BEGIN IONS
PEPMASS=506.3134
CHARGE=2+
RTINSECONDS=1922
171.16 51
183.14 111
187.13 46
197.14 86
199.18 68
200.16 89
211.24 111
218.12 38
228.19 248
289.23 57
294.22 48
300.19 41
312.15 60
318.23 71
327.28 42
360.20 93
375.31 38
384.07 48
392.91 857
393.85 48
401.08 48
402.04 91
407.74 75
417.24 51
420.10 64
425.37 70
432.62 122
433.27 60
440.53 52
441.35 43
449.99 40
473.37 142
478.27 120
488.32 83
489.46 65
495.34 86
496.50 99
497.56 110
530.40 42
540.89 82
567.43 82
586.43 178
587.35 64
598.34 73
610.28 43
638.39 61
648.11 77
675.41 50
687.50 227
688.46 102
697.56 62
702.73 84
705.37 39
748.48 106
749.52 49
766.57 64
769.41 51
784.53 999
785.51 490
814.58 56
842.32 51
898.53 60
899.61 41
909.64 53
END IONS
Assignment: INPTILAAAK [near certain]
Elemental formula: C46H82N12O13
Monoisotopic mass: 1010.6124 Da
Precursor error: -0.2 ppm
Share of listed intensity explained: 57%
Bonds covered: 8 of 9
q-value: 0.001
Stretches of unproven order: A9-K10
Identified fragments:
| m/z | ion |
|---|---|
| 218.12 | y2 |
| 289.23 | y3 |
| 360.20 | y4 |
| 473.37 | y5 |
| 586.43 | y6 |
| 687.50 | y7 |
| 784.53 | y8 |
| 392.91 | y8²⁺ |
| 898.53 | y9 |
| 228.19 | b2 |
| 211.24 | b2-NH3 |
| 705.37 | b7-H2O |
| 200.16 | a2 or y2-H2O |
| 497.56 | precursor-H2O²⁺ |
| 587.35 | y6 13C |
| 688.46 | y7 13C |
| 785.51 | y8 13C |
| 899.61 | y9 13C |

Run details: Sample details: organism: enrichment culture (Acetobacterium wieringae and Comamonas sp.); material: cells; medium: H2/bicarbonate minimal medium; treatment: isoprene; time: 10 days. Peptides were produced with trypsin as the protease. The peptide ions were fragmented by HCD; the mass spectrometer was Orbitrap Fusion Lumos. The fragment scans are low resolution (about ±0.5 m/z).